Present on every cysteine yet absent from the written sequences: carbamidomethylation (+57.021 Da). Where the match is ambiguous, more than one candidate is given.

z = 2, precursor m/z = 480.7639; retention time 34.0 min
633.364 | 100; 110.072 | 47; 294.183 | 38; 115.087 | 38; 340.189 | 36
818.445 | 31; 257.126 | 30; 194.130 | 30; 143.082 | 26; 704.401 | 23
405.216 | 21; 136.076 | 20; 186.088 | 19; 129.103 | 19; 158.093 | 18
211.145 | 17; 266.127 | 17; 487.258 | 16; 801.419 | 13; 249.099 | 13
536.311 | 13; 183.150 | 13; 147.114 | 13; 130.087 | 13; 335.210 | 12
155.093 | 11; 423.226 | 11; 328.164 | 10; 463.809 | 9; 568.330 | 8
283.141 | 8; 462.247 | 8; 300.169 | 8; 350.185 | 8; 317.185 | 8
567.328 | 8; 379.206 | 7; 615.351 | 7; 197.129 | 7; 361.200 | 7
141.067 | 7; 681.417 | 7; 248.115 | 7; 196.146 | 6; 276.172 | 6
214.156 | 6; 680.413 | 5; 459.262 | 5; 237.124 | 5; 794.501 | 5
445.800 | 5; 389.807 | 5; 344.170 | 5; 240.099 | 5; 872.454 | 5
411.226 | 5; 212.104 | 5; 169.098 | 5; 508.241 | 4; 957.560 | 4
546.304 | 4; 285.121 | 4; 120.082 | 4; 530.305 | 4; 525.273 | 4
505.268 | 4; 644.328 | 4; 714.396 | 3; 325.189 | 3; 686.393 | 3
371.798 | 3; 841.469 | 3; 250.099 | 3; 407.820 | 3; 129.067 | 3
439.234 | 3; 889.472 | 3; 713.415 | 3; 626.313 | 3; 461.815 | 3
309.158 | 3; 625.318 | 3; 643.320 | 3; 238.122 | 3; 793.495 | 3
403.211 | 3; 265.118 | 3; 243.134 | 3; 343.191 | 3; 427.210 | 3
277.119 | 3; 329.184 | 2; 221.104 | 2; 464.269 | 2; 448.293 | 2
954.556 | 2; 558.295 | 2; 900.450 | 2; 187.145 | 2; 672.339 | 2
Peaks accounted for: [(115.087, "a2"), (120.082, "Imm-F"), (129.103, "y1-H2O"), (130.087, "y1-NH3"), (143.082, "b2"), (147.114, "y1"), (158.093, "int. AN-CO"), (169.098, "int. AP"), (183.150, "int. PL-CO"), (186.088, "int. AN"), (211.145, "int. PL"), (240.099, "b3-NH3"), (243.134, "int. LE"), (257.126, "b3"), (276.172, "y2-H2O"), (277.119, "int. EF"), (283.141, "int. NAP"), (294.183, "y2"), (300.169, "a4"), (317.185, "y5^2"), (328.164, "b4"), (340.189, "int. PLE"), (405.216, "y3-H2O"), (411.226, "int. APLE"), (423.226, "y3"), (487.258, "int. PLEF"), (536.311, "y4"), (615.351, "y5-H2O"), (633.364, "y5"), (686.393, "y6-H2O"), (704.401, "y6"), (801.419, "y7-NH3"), (818.445, "y7"), (872.454, "y8-NH3")]
Likeliest peptide: AANAPLEFK
ID confidence: 99%
PTMs: none | Formula: C44H69N11O13 | Theoretical neutral mass: 959.5076 Da | Bond coverage: 7 of 8 | From protein: Proline-rich protein PRCC (PRCC, Q92733) | Protein positions: 316-324 | Organism: Homo sapiens | Neutral mass: 959.513 Da

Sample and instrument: The specimen is from Homo sapiens. Fragmentation type: HCD.